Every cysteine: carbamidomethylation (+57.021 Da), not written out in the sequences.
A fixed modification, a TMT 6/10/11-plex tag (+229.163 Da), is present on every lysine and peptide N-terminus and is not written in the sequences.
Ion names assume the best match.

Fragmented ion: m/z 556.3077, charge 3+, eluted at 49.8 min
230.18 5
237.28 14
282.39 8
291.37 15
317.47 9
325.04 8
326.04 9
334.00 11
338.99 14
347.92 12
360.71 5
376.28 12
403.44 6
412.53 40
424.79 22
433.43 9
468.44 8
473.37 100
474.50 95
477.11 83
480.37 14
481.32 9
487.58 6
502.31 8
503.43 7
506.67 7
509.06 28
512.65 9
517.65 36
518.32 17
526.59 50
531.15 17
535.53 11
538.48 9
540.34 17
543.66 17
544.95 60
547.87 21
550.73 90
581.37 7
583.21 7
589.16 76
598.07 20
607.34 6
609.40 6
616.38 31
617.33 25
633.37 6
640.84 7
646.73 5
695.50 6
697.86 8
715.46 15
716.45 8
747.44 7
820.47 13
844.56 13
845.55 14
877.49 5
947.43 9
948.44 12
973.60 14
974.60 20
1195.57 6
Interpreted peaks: 502.31 is y4, 616.38 is y5, 715.46 is y6, 844.56 is y7, 973.60 is y8, 487.58 is y8++, 543.66 is y9++, 480.37 is b2, 581.37 is b3, 291.37 is b3++, 347.92 is b4++, 412.53 is b5++, 477.11 is b6++, 526.59 is b7++, 517.65 is b7-H2O++, 550.73 is p-H2O+++, 716.45 is y6 M+1
Rank 1: LHTLEEVNNNVR (prob. 0.99)
Theoretical neutral mass: 1665.9001 Da
Share of listed intensity explained: 36%
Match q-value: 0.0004
Protein match: ADP-ribosylation factor-binding protein GGA3 (GGA3, Q9NZ52)
Position in protein: 215-226
Measured neutral mass: 1665.901 Da
Order taken from the database: L1-H2, N9-R12

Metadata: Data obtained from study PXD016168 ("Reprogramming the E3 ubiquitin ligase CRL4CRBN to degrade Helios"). The specimen is from Homo sapiens. The sample: run type: fraction series; strain: Jurkat; material: cells; health: T-cell acute lymphoblastic leukemia cell line; time: 4 hours; tmt channels: vehicle (DMSO) x3, ALV1 1 µM, ALV2 1 µM; fraction: 18. The enzyme used for digestion was trypsin. The spectra come from Orbitrap Fusion Lumos, and fragmentation was by CID. Expect fragment mass errors of up to 0.5 m/z.